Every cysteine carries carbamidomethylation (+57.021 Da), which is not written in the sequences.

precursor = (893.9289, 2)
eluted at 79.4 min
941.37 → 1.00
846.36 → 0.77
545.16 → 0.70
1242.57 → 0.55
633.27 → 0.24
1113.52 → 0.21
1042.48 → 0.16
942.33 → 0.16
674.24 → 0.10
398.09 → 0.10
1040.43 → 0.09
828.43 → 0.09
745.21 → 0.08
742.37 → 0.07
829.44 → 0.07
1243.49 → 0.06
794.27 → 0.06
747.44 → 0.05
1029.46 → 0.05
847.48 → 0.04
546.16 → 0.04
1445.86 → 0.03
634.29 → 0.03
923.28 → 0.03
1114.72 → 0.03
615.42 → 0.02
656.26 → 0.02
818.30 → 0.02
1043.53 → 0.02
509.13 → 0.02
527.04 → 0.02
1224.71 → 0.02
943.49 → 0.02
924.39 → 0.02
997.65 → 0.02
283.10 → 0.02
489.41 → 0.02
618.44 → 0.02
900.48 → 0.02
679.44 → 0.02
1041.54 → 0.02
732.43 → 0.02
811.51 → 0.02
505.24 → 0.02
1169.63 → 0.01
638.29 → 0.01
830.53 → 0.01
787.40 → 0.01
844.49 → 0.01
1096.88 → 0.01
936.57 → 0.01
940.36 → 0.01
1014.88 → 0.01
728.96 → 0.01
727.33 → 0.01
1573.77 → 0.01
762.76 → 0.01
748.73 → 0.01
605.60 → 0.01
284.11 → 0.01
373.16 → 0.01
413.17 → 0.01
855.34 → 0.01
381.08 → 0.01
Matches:
1. NVKFEEVPVAEPGQDE, 99%
Modified residues: none; Matched intensity: 79%; Protein: Alcohol dehydrogenase (adh1, P00332); Observed mass: 1785.843 Da; Residues whose order the peaks leave open: N1-E6, P8-V9, P12-E16
Peak assignments: y5 = 545.16, y6 = 674.24, y7 = 745.21, y9 = 941.37, y10 = 1040.43, b6 = 747.44, b7 = 846.36, b9 = 1042.48, b10 = 1113.52, b11 = 1242.57, y5-H2O = 527.04, y6-H2O = 656.26, y9-H2O = 923.28, b7-H2O = 828.43, b11-H2O = 1224.71, a7 = 818.30, y5 isotope = 546.16, b7 isotope = 847.48, y9 isotope = 942.33, y10 isotope = 1041.54, b9 isotope = 1043.53, b11 isotope = 1243.49

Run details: Organism: Schizosaccharomyces pombe OY26. Recorded for this sample: strain: oy26; material: whole cell lysate; extract: in-gel digest with GluC. Peptides were generated by digestion with Glu-C. Tandem mass spectra were obtained on LTQ Orbitrap Elite by means of CID fragmentation. Fragment m/z values are accurate only to about 0.5.